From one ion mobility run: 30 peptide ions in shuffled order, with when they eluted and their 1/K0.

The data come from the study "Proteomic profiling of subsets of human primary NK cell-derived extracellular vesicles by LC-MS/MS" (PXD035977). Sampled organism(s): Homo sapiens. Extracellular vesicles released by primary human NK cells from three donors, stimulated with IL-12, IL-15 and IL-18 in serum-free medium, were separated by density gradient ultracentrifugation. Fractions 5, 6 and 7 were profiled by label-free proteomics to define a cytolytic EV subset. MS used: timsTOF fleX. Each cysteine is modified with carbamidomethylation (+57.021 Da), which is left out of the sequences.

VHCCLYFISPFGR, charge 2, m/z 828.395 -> 1/K0 1.084, RT 34.7 min
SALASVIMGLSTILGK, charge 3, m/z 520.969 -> 1/K0 0.869, RT 61.9 min
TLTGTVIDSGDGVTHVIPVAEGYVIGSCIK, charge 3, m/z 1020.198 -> 1/K0 1.249, RT 48.3 min
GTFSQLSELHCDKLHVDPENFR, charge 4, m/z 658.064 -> 1/K0 0.945, RT 28.4 min
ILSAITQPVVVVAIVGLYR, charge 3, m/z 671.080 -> 1/K0 0.996, RT 59.4 min
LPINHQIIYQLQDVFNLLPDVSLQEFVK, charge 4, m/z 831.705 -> 1/K0 1.054, RT 64.2 min
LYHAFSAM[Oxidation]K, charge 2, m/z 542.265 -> 1/K0 0.891, RT 9.7 min
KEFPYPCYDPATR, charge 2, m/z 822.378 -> 1/K0 1.059, RT 19.9 min
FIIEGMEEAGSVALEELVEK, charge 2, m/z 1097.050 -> 1/K0 1.233, RT 59.1 min
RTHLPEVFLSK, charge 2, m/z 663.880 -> 1/K0 0.999, RT 17.5 min
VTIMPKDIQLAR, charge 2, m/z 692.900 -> 1/K0 1.034, RT 59.3 min
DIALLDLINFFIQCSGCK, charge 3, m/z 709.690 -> 1/K0 0.930, RT 65.7 min
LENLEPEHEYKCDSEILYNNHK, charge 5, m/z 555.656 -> 1/K0 0.865, RT 20.0 min
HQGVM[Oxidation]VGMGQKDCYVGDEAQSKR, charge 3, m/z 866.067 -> 1/K0 1.098, RT 8.7 min
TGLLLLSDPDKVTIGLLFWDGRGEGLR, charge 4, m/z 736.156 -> 1/K0 0.978, RT 57.7 min
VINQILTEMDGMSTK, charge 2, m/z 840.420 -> 1/K0 1.092, RT 36.1 min
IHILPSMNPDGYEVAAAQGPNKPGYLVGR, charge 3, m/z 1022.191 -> 1/K0 1.212, RT 33.2 min
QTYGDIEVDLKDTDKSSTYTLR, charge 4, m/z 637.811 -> 1/K0 0.921, RT 27.2 min
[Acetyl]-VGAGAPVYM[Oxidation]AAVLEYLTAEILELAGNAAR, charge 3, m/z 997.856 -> 1/K0 1.211, RT 65.9 min
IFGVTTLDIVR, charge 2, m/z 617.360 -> 1/K0 0.955, RT 41.1 min
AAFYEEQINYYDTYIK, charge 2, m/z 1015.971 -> 1/K0 1.209, RT 39.2 min
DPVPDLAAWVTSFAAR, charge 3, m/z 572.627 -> 1/K0 0.882, RT 59.9 min
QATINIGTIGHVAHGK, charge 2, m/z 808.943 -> 1/K0 1.101, RT 17.1 min
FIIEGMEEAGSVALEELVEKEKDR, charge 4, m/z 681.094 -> 1/K0 0.957, RT 52.8 min
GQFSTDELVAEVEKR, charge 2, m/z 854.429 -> 1/K0 1.147, RT 29.3 min
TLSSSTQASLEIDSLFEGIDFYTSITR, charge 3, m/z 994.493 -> 1/K0 1.169, RT 62.3 min
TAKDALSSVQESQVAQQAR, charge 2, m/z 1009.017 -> 1/K0 1.154, RT 17.1 min
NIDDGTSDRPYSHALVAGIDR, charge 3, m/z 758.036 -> 1/K0 0.941, RT 21.5 min
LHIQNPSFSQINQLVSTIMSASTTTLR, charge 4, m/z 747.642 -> 1/K0 1.039, RT 60.0 min
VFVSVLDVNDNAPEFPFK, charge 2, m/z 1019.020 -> 1/K0 1.215, RT 51.2 min